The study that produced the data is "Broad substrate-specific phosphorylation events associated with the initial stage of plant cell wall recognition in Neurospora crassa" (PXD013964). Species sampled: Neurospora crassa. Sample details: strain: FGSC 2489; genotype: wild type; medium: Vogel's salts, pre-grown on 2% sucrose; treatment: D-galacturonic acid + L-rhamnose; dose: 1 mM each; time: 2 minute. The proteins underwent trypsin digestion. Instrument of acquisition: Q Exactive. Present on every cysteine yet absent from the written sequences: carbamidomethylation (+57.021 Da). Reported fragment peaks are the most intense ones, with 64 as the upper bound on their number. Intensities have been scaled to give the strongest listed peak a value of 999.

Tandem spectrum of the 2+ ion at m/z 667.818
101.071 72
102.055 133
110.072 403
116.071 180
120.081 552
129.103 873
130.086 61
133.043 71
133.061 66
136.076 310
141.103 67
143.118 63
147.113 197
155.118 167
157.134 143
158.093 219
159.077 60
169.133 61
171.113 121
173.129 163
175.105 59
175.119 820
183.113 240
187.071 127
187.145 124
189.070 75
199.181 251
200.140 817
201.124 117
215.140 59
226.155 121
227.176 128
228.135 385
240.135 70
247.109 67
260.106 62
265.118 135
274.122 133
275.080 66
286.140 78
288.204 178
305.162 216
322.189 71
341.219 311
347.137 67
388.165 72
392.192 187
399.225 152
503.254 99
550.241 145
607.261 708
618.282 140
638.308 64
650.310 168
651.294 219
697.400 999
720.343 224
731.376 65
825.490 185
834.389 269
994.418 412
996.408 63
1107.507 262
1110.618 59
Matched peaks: Imm-C(cam) 133.043; y1-NH3 158.093; y1 175.119; a2 200.140; b2 228.135; b3 341.219; int(LCN) 388.165; y5 550.241; y6 607.261; y7 720.343; y8 834.389; y9 994.418; y10 1107.507
First choice: NLLCNIGASGCR
Confidence: 99%
Other possibilities: none
Mods: only the fixed ones; Molecular formula: C52H91N19O18S2; Theoretical neutral mass: 1333.6231 Da; Share of listed intensity explained: 36%; Cleavages seen: 7 of 11; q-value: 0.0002; Protein: Glucoamylase (gla-1, P14804); Protein's organism: Neurospora crassa; Order taken from the database: N1-L2, A8-C11